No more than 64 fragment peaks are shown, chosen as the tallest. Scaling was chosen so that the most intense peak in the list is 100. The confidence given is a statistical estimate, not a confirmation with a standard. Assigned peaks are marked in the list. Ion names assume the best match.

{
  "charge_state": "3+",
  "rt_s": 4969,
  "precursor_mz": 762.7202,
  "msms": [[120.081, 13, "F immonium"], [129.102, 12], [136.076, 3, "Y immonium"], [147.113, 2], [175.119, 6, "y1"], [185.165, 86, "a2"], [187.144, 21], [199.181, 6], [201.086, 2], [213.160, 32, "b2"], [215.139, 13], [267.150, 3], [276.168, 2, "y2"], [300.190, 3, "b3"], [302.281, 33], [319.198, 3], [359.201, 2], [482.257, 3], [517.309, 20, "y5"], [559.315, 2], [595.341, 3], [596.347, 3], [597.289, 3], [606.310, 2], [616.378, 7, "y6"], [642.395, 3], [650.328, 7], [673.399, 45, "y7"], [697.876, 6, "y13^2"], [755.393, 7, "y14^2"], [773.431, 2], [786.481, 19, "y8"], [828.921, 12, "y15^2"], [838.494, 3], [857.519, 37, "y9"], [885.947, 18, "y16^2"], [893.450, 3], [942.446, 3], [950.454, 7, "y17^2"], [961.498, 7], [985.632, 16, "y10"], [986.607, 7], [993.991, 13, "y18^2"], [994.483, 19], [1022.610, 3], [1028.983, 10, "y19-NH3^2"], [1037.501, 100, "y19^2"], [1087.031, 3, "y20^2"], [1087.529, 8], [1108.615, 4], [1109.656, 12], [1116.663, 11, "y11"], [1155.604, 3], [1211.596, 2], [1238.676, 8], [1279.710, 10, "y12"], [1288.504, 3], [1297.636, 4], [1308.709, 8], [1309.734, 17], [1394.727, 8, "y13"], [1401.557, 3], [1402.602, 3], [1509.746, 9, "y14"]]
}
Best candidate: LVSSENFDDYMKALGVGLATR, 0.99
Molecular formula: C100H160N26O33S; Error: +1.1 ppm; Matched intensity: 67%; Bonds covered: 18 of 20; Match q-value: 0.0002; Protein's organism: Homo sapiens; Observed mass: 2285.139 Da

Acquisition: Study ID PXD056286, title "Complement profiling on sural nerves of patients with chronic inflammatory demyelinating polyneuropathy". Taxonomy: Homo sapiens. Recorded for this sample: material: sural nerve. Proteins were subjected to digestion with trypsin. Instrument: Q Exactive HF (fragmentation by HCD).